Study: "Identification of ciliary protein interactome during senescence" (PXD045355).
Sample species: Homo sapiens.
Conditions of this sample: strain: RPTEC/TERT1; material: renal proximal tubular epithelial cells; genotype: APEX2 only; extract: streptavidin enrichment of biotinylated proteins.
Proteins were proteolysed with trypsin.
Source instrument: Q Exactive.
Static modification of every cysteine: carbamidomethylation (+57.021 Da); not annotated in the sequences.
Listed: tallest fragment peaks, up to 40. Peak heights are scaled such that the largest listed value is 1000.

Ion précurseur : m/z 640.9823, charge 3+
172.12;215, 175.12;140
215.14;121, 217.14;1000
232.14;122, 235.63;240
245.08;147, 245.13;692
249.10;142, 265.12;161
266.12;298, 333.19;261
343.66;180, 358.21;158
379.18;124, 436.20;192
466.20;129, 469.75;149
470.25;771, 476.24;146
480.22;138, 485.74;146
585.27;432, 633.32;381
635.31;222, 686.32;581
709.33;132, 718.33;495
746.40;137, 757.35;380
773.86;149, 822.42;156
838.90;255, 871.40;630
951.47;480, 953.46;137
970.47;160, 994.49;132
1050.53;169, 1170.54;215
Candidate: MLLQHQAEVNATDHTGR
P(correct): 99%
Chemical formula: C79H129N27O27S | Mass error: -1.1 ppm | Backbone bonds with an ion: 14 of 16 | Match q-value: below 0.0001 | Organism: Homo sapiens | Stretches of unproven order: M1-L2, H5-Q6
Peak assignments:
175.12: y_1
232.14: y_2
333.19: y_3
470.25: y_4
235.63: y_4²⁺
585.27: y_5
686.32: y_6
343.66: y_6²⁺
757.35: y_7
379.18: y_7²⁺
871.40: y_8
436.20: y_8²⁺
970.47: y_9
485.74: y_9²⁺
1170.54: y_11
718.33: y_13²⁺
838.90: y_15²⁺
245.13: b_2
358.21: b_3
822.42: b_7
951.47: b_8
476.24: b_8²⁺
1050.53: b_9
709.33: y_13-H2O²⁺
217.14: a_2
635.31: precursor-NH3³⁺
266.12: internal-QH
466.20: internal-HQAE